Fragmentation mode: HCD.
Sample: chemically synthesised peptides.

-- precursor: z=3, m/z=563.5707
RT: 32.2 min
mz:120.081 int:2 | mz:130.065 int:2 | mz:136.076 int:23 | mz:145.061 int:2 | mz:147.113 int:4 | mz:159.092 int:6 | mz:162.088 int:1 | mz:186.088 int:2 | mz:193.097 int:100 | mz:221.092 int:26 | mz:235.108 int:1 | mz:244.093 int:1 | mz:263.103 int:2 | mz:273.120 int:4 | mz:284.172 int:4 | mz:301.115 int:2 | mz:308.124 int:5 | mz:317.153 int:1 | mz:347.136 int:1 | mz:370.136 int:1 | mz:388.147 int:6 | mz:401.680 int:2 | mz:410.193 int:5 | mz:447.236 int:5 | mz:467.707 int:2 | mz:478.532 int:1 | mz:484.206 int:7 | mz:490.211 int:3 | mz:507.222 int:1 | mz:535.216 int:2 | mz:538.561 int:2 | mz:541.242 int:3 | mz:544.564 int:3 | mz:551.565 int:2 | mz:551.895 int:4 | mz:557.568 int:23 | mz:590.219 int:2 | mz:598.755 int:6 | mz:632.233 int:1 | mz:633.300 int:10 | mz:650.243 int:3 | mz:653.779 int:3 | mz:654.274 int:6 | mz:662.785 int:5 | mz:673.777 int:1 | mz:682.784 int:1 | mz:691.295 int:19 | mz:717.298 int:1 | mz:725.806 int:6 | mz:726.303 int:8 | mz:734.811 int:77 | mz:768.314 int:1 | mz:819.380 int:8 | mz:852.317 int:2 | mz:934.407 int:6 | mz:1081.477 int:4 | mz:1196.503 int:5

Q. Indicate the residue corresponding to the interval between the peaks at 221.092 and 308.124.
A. The peaks are 87.032 apart, matching serine (S) with residue mass 87.032.

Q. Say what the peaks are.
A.
- 147.113: y1
- 284.172: y2
- 447.236: y3
- 633.300: y5
- 317.153: y5++
- 819.380: y6
- 410.193: y6++
- 934.407: y7
- 467.707: y7++
- 1081.477: y8
- 541.242: y8++
- 1196.503: y9
- 598.755: y9++
- 662.785: y10++
- 691.295: y11++
- 734.811: y12++
- 490.211: y12+++
- 544.564: y13+++
- 221.092: b2
- 308.124: b3
- 273.120: y4-NH3++
- 401.680: y6-NH3++
- 653.779: y10-H2O++
- 654.274: y10-NH3++
- 682.784: y11-NH3++
- 725.806: y12-H2O++
- 726.303: y12-NH3++
- 347.136: b4-H2O
- 590.219: b6-H2O
- 852.317: b8-H2O
- 193.097: a2
- 557.568: prec-H2O+++
- 145.061: int. SG
- 186.088: int. GQ
- 235.108: int. DF-CO
- 244.093: int. QD
- 263.103: int. DF
- 301.115: int. GQD
- 388.147: int. SGQD
- 120.081: immonium F
- 136.076: immonium Y
- 159.092: immonium W

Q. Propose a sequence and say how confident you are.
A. GYSGQDFDWADYHK [0.99]